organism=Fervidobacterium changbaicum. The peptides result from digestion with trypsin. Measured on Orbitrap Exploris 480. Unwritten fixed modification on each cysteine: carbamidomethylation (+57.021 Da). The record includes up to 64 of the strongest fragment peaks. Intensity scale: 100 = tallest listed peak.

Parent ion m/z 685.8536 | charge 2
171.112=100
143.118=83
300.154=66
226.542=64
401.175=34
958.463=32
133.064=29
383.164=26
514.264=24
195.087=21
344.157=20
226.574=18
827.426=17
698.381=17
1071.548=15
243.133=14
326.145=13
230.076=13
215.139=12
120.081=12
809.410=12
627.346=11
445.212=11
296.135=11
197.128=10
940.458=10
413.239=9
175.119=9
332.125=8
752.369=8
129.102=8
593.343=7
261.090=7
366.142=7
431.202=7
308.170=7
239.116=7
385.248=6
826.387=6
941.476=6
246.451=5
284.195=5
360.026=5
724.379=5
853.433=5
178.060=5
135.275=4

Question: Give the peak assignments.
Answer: y3 at 344.157; y4 at 401.175; y5 at 514.264; y6 at 627.346; y7 at 698.381; y8 at 827.426; y9 at 958.463; y10 at 1071.548; b2 at 171.112; b3 at 300.154; b4 at 413.239; y3-H2O at 326.145; y4-H2O at 383.164; y8-H2O at 809.410; y9-H2O at 940.458; a2 at 143.118; int GH at 195.087; int LE-CO at 215.139; int LE at 243.133; int ME at 261.090; int LIG at 284.195; int GHT at 296.135; int IGH at 308.170; int MEA at 332.125; int IMEA at 445.212

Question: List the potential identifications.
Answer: GLEIMEALIGHTS
Estimated confidence: secure, 99%